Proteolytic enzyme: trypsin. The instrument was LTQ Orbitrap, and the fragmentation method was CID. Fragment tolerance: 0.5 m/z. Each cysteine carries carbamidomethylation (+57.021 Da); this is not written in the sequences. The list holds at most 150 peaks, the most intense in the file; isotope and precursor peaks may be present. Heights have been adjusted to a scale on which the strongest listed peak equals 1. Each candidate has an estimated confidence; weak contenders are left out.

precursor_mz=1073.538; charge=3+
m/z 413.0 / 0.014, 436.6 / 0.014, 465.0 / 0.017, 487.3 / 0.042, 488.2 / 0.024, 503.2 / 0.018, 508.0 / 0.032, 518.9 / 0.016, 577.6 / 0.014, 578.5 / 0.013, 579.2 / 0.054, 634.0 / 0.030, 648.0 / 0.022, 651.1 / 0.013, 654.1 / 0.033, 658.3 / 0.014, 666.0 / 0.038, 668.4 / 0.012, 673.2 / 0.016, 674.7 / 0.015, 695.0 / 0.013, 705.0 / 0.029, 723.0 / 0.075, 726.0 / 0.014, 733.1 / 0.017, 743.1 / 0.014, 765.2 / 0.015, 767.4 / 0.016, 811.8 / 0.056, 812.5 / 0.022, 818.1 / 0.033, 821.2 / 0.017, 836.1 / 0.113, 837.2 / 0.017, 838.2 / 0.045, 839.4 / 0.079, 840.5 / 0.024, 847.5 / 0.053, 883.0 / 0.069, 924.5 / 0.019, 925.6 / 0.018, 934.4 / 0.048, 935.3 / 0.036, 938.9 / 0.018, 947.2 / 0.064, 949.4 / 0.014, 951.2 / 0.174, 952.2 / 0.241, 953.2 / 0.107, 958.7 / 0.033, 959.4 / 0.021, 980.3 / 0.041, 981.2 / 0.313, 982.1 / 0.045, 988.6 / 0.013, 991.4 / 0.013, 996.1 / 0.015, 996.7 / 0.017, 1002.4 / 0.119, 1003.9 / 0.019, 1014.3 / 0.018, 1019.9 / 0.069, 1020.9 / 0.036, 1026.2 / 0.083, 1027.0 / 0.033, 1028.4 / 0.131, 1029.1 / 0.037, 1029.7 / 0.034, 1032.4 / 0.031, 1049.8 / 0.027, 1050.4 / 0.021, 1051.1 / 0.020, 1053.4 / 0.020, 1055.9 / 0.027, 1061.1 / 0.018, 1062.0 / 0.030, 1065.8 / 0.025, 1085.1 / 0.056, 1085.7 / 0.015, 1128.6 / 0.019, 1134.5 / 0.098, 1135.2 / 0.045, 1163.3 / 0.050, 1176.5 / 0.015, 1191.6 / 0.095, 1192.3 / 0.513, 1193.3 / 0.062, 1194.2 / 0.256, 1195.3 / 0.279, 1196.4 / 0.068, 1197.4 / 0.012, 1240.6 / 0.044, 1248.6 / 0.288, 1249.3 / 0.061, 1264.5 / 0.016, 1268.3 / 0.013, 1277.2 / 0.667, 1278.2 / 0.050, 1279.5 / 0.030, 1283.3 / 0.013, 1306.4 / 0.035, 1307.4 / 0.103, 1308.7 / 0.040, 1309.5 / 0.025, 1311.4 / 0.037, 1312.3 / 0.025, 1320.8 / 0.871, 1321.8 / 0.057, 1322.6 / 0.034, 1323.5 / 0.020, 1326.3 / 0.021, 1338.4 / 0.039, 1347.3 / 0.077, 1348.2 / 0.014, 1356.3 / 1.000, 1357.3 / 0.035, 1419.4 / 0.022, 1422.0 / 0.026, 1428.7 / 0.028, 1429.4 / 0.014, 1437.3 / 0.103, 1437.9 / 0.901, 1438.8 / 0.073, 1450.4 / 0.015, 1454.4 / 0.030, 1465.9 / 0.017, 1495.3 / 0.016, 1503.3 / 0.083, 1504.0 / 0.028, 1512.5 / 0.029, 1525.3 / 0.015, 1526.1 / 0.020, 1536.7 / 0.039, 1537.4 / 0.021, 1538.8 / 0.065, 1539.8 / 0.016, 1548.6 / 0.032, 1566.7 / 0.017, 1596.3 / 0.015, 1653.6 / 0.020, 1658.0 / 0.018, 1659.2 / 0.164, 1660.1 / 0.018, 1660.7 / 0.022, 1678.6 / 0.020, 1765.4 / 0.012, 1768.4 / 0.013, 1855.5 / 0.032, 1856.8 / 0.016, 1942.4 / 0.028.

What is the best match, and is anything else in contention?
AAAMYASGIDVIYQAAGDSGNGVFSEAKDIVK
Reliability: 0.99
Alternatives: none close

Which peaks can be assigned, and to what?
508.0 [b5]; 579.2 [b6]; 666.0 [b7]; 723.0 [b8]; 811.8 [y16^2+]; 836.1 [b9]; 837.2 [b9 isotope]; 883.0 [y18^2+]; 951.2 [b10]; 1002.4 [y29^3+]; 1026.2 [y30^3+]; 1028.4 [y20^2+]; 1050.4 [b11]; 1085.1 [y21^2+]; 1134.5 [y22^2+]; 1163.3 [b12]; 1192.3 [y11 or y23^2+]; 1248.6 [y24^2+]; 1277.2 [y25^2+]; 1306.4 [y12]; 1320.8 [y26^2+]; 1326.3 [b13]; 1356.3 [y27^2+]; 1437.9 [y28^2+]; 1454.4 [b14]; 1503.3 [y29^2+]; 1536.7 [b31^2+]

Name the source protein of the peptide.
Nucleoside-binding protein (C8U37_10728, A0A2T5ILG2), residues 219 to 250.

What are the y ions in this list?
y12, y16, y18, y20, y21, y22, y24, y25, y26, y27, y28, y29 and y30.

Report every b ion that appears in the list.
b5, b6, b7, b8, b9, b10, b11, b12, b13, b14 and b31.

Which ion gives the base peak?
m/z 1356.3 is assigned as y27^2+, that is, the last 27 residues (ASGIDVIYQAAGDSGNGVFSEAKDIVK), charge 2+.